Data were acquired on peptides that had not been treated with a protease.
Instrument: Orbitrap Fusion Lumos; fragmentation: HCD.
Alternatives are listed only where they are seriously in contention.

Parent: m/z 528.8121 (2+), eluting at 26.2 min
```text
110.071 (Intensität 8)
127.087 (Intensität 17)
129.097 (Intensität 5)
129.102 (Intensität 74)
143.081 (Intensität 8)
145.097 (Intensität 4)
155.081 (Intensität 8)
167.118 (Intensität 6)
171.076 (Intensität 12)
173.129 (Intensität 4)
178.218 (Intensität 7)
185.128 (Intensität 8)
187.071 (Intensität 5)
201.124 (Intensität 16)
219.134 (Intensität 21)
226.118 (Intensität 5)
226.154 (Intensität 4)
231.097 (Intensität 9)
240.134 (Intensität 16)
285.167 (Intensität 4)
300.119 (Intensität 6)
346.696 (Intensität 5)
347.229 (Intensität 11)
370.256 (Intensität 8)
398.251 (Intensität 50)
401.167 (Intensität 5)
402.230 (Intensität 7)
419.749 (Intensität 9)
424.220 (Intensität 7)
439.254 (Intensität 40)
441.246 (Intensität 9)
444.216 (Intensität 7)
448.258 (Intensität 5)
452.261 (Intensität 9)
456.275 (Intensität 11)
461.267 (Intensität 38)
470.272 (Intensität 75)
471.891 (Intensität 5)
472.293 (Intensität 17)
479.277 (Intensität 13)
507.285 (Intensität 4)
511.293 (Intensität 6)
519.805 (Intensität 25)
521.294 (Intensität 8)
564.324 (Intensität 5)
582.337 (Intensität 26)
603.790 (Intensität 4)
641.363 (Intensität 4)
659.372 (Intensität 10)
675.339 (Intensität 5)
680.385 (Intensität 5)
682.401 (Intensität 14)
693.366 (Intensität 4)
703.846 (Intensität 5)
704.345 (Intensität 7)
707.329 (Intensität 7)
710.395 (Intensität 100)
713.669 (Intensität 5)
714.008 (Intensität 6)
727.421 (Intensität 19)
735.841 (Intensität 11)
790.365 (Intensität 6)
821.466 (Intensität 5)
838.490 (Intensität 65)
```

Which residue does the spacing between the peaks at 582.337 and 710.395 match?
Observed 128.058, residue mass 128.059, matched to glutamine (Q).

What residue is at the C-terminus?
It is valine (V).

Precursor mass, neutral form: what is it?
Take the m/z, subtract 1.00728, multiply what remains by 2, and you get 1055.610 Da.

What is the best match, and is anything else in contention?
- RQLPSQKTV - 99%

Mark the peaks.
201.124 (y2-H2O); 219.134 (y2); 285.167 (b2); 346.696 (b6-H2O 2+); 347.229 (y3); 370.256 (a3); 398.251 (b3); 419.749 (b7 2+); 441.246 (int. PSQK); 461.267 (b8-H2O 2+); 470.272 (b8 2+); 519.805 (prec-H2O 2+); 564.324 (b5-H2O); 582.337 (b5); 641.363 (y6-H2O); 659.372 (y6); 682.401 (a6); 693.366 (b6-NH3); 710.395 (b6); 821.466 (b7-NH3); 838.490 (b7)

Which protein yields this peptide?
TOX high mobility group box family member 4 (TOX4, O94842), residues 193 to 201.

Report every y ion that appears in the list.
y2, y3 and y6.